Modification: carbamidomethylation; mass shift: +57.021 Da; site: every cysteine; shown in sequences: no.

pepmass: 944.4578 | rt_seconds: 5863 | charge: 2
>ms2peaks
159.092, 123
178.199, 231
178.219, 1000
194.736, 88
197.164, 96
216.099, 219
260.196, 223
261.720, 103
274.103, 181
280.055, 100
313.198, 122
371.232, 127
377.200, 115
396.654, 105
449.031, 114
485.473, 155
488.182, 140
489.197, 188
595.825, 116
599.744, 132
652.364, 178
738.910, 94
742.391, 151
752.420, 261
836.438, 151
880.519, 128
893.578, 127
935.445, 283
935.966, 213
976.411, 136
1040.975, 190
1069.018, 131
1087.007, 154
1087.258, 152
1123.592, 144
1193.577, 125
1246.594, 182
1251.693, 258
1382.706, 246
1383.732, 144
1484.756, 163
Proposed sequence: ESGMTMEELKYSLELK 90%
Mass error: +0.3 ppm; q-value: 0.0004; Precursor neutral mass: 1886.901 Da
Fragment matches: 935.45 -> p-H2O^2+ | 752.42 -> y6 | 1251.69 -> y10 | 1382.71 -> y11 | 260.20 -> y2 | 274.10 -> b3 | 742.39 -> y12^2+ | 488.18 -> b5-H2O | 880.52 -> y7 | 371.23 -> y3-H2O

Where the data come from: The sample comes from Macaca mulatta. Recorded for this sample: material: depleted plasma; health: cortical injury of primary motor cortex; time: 14 days after injury (before second infusion). Peptides were generated by digestion with trypsin. The spectra come from Orbitrap Fusion Lumos, and fragmentation was by HCD.